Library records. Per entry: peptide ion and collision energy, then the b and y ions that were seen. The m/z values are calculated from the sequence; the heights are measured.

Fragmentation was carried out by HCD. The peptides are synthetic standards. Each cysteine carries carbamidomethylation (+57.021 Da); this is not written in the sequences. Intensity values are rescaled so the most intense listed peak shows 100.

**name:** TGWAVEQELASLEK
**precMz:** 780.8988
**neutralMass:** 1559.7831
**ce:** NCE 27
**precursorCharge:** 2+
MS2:
{1046.536, 100%} [y9]  {416.193, 75%} [b4]  {1145.605, 68%} [y10]  {345.156, 61%} [b3]
{1216.642, 61%} [y11]  {917.494, 34%} [y8]  {476.271, 30%} [y4]  {515.261, 25%} [b5]
{547.309, 22%} [y5]  {789.435, 20%} [y7]  {701.864, 18%} [y12++]  {660.393, 14%} [y6]
{276.155, 9%} [y2]  {644.304, 9%} [b6]  {389.239, 8%} [y3]  {147.113, 7%} [y1]
{159.076, 5%} [b2]  {901.405, 5%} [b8]  {1014.489, 4%} [b9]  {1085.526, 4%} [b10]
{1402.721, 2%} [y12]  {573.306, 1%} [y10++]  {608.825, 1%} [y11++]  {730.375, 1%} [y13++]
$$$$

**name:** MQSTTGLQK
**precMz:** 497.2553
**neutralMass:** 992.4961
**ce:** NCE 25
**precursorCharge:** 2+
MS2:
{734.404, 100%} [y7]  {260.106, 42%} [b2]  {431.735, 14%} [y8++]  {546.325, 13%} [y5]
{862.463, 13%} [y8]  {647.372, 12%} [y6]  {147.113, 8%} [y1]  {347.138, 6%} [b3]
{275.171, 4%} [y2]  {445.277, 4%} [y4]
$$$$

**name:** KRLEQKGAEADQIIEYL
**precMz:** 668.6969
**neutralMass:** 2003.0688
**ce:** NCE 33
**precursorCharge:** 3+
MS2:
{677.857, 100%} [b12++]  {734.399, 94%} [b13++]  {295.165, 79%} [y2]  {132.102, 46%} [y1]
{855.463, 29%} [b15++]  {613.828, 23%} [b11++]  {790.941, 22%} [b14++]  {527.330, 8%} [b4]
{556.315, 8%} [b10++]  {655.389, 8%} [b5]  {520.796, 6%} [b9++]  {783.484, 6%} [b6]
{285.203, 4%} [b2]  {1040.585, 4%} [b9]  {1093.541, 4%} [y9]  {424.208, 3%} [y3]
{911.542, 3%} [b8]  {1226.649, 3%} [b11]  {398.287, 2%} [b3]  {456.275, 2%} [b8++]
{840.505, 2%} [b7]  {936.994, 2%} [b16++]  {1111.622, 2%} [b10]
$$$$

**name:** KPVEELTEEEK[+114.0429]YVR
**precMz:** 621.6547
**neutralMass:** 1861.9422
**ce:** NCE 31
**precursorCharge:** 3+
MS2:
{437.251, 100%} [y3]  {679.389, 80%} [y4]  {696.393, 72%} [b6]  {808.431, 68%} [y5]
{583.309, 64%} [b5]  {937.474, 64%} [y6]  {175.119, 61%} [y1]  {797.440, 41%} [b7]
{926.483, 40%} [b8]  {274.187, 39%} [y2]  {1066.516, 39%} [y7]  {867.931, 25%} [y13++]
{1167.564, 23%} [y8]  {1055.526, 22%} [b9]  {340.198, 14%} [y4++]  {1184.568, 14%} [b10]
{325.223, 12%} [b3]  {454.266, 11%} [b4]  {226.155, 10%} [b2]  {404.719, 9%} [y5++]
{713.857, 9%} [b11++]  {399.224, 8%} [b7++]  {469.241, 8%} [y6++]  {705.349, 6%} [y10++]
{769.870, 6%} [y11++]  {1280.648, 6%} [y9]  {533.762, 5%} [y7++]  {819.404, 5%} [y12++]
{1538.733, 5%} [y11]  {640.828, 4%} [y9++]  {795.388, 4%} [b12++]  {528.266, 3%} [b9++]
{1409.691, 3%} [y10]  {292.158, 2%} [b5++]  {592.788, 2%} [b10++]  {844.923, 2%} [b13++]
$$$$

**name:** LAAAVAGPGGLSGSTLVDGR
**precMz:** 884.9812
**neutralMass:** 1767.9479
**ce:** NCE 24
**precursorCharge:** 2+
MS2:
{1272.654, 100%} [y14]  {1215.633, 81%} [y13]  {1343.691, 75%} [y15]  {426.271, 46%} [b5]
{497.308, 40%} [b6]  {327.203, 32%} [b4]  {554.330, 31%} [b7]  {891.453, 28%} [y9]
{672.349, 21%} [y15++]  {347.167, 16%} [y3]  {636.831, 16%} [y14++]  {721.884, 16%} [y16++]
{232.140, 13%} [y2]  {804.421, 13%} [y8]  {1442.760, 12%} [y16]  {608.320, 11%} [y13++]
{256.166, 10%} [b3]  {878.509, 10%} [b11]  {1061.559, 10%} [y11]  {757.402, 9%} [y17++]
{792.921, 9%} [y18++]  {1004.537, 9%} [y10]  {446.236, 8%} [y4]  {708.404, 5%} [b9]
{765.425, 5%} [b10]  {1118.580, 5%} [y12]  {559.320, 4%} [y5]  {660.367, 4%} [y6]
{747.400, 4%} [y7]  {965.541, 4%} [b12]  {1422.795, 4%} [b17]  {185.128, 3%} [b2]
{1323.727, 3%} [b16]  {828.439, 2%} [y19++]  {1537.822, 2%} [b18]  {175.119, 1%} [y1]
{651.382, 1%} [b8]  {1109.595, 1%} [b14]
$$$$